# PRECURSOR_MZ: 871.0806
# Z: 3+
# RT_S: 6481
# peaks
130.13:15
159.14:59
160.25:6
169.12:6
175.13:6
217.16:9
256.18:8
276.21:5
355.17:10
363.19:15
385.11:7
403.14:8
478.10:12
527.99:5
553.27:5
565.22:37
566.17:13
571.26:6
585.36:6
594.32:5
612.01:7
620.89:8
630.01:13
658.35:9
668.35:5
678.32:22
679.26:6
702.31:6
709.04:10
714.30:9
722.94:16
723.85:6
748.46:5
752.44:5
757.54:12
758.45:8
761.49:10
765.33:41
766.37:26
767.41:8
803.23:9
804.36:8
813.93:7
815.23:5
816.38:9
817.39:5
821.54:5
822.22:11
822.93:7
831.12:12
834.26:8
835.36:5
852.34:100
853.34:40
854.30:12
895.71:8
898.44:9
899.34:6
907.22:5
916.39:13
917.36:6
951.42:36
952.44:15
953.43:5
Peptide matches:
* TDNWK[Carbamidomethyl]TISSPAWSEVSSLSDSTR	45%
* [Carbamidomethyl]-TDNWKTISSPAWSEVSSLSDSTR	25%
Localization is not certain.
Neutral mass: 2610.220 Da
Peak labels, assuming the first:
ion	m/z
y1	175.13
y2	276.21
y3	363.19
y4	478.10
y5	565.22
y6	678.32
y7	765.33
y8	852.34
y9	951.42
y14++	761.49
b2	217.16
b5	702.31
b6	803.23
b7	916.39
b10++	594.32
b11++	630.01
b12++	722.94
b14++	831.12
y8-H2O	834.26
b7-H2O	898.44
b13-H2O++	757.54
b12-NH3++ or b12-H2O++	714.30
immonium W	159.14
y5 isotope	566.17
y6 isotope	679.26
y8 isotope	853.34
b7 isotope	917.36
y9 isotope	952.44

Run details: Proteins were proteolysed with trypsin. The experiment used HCD for fragmentation. Fragments were measured at unit resolution, so match them within 0.5 m/z.